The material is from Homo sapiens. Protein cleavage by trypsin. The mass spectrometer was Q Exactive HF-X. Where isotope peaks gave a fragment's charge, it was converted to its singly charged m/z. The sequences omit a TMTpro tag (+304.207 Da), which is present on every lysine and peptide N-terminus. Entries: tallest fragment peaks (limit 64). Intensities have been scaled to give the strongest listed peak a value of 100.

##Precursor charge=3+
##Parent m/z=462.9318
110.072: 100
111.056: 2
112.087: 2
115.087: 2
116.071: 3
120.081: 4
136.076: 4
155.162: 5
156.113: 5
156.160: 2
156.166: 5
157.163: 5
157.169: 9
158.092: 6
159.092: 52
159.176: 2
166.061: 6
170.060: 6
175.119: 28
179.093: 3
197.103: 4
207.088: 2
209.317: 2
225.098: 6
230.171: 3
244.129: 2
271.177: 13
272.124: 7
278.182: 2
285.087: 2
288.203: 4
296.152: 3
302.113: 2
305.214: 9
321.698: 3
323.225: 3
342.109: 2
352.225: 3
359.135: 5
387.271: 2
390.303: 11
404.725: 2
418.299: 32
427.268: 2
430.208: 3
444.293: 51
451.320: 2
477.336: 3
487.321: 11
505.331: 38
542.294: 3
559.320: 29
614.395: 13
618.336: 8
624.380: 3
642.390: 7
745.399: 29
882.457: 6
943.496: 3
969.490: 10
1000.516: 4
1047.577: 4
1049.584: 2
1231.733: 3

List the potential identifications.
ISHWDGVIR, probability 0.99

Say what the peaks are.
175.12 [y1+ +R], 288.20 [y2+ +I], 387.27 [y3+ +V], 444.29 [y4+ +G], 559.32 [y5+ +D], 745.40 [y6+ +W], 882.46 [y7+ +H], 969.49 [y8+ +S], 418.30 [b1+ +I], 505.33 [b2+ +S], 642.39 [b3+ +H], 321.70 [b3++], 943.50 [b5+ +WD], 1000.52 [b6+ +G], 158.09 [y1-NH3+], 271.18 [y2-NH3+], 427.27 [y4-NH3+], 542.29 [y5-NH3+], 487.32 [b2-H2O+], 624.38 [b3-H2O+], 390.30 [a1+], 477.34 [a2+], 614.40 [a3+], 197.10 [internal SH-CO], 207.09 [internal SH-H2O], 225.10 [internal SH], 272.12 [internal DGV], 302.11 [internal WD], 359.14 [internal WDG], 110.07 [imm(H)], 112.09 [imm(R-NH3)], 159.09 [imm(W)], 305.21 [intact tag]

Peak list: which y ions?
y1, y2, y3, y4, y5, y6, y7 and y8.

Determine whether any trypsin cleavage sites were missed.
None.

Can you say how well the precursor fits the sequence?
The error is -0.3 ppm, given a calculated m/z of 462.9320.

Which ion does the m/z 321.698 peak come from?
The annotation at m/z 321.698 is b3++, which stands for the first 3 residues (ISH), charge 2+.